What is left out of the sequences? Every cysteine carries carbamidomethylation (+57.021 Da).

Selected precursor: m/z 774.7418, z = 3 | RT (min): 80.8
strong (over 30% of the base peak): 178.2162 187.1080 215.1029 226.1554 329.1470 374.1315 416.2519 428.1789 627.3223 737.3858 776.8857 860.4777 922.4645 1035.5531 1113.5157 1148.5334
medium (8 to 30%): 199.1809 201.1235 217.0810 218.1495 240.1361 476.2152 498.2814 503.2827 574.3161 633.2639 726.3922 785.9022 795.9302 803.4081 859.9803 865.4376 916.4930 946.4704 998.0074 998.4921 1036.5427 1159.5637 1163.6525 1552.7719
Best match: N(deam)VNFQKAINEKLGQYASPTAK [0.95]
Error: +0.9 ppm
Share of listed intensity explained: 53%
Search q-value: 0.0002
Order not fixed by the main ion series: N1-V2, N9-E10, P18-T19, A20-K21
Matched peaks: 187.11 a2 | 201.12 y2-NH3 | 215.10 b2 | 218.15 y2 | 329.15 b3 | 416.25 y4 | 476.22 b4 | 503.28 y5 | 574.32 y6 | 737.39 y7 | 795.93 y15^2 | 803.41 b7 | 859.98 y16^2 | 860.48 y16^2 13C | 865.44 y8 | 916.49 b8 | 922.46 y9 | 1035.55 y10 | 1159.56 b10 | 1163.65 y11

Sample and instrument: The sample was taken from Macaca mulatta. The protease here was trypsin. The spectra come from Orbitrap Fusion Lumos, and fragmentation was by HCD.